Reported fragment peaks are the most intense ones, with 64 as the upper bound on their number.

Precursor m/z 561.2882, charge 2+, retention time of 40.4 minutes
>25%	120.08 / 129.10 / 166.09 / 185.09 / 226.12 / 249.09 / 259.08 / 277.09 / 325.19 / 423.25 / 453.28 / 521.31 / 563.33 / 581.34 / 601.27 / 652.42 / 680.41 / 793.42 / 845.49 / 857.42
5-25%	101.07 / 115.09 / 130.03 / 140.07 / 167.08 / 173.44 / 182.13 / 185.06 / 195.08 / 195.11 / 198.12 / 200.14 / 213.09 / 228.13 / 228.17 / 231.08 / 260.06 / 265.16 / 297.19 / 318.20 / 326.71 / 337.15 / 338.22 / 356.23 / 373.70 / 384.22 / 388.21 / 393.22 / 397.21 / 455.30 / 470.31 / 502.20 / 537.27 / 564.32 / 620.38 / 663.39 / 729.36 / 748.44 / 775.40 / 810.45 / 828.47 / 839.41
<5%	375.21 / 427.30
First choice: M(ox)EPQVKQVF
Conf.: 99%
PTMs: oxidation on M1
Molecular formula: C50H80N12O15S
Monoisotopic mass: 1120.5587 Da
Intensity explained: 63%
Backbone bonds with an ion: 7 of 8
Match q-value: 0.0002
Order not shown by the fragments: M1-E2
Explained peaks: {"101.07": "immonium Q", "120.08": "immonium F", "166.09": "y1", "213.09": "b2-64", "249.09": "a2", "259.08": "b2-18", "265.16": "y2", "277.09": "b2", "325.19": "internal PQV", "356.23": "internal QVK", "375.21": "y3-18", "393.22": "y3", "423.25": "y7(2+)", "453.28": "internal PQVK", "455.30": "internal VKQV", "502.20": "b4", "521.31": "y4", "537.27": "b5-64", "581.34": "internal PQVKQ", "601.27": "b5", "620.38": "y5", "680.41": "internal PQVKQV", "729.36": "b6", "748.44": "y6", "793.42": "b7-64", "828.47": "y7-17", "839.41": "b7-18", "845.49": "y7", "857.42": "b7"}

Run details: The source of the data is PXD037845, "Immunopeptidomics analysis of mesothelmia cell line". The biological source of the sample is Homo sapiens. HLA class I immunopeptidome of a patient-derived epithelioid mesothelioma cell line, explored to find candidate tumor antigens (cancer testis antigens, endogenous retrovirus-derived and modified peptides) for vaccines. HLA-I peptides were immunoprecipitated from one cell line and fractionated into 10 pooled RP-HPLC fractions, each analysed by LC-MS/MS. Cryomilled cells lysed in IGEPAL buffer; HLA-I complexes captured with W6/32 antibody, eluted with 10% acetic acid, RP-HPLC fractionated into 48 fractions concatenated to 10; nanoLC C18 Orbitrap Fusion DDA, HCD, no enzyme. Protease: none. MS instrument: Orbitrap Fusion.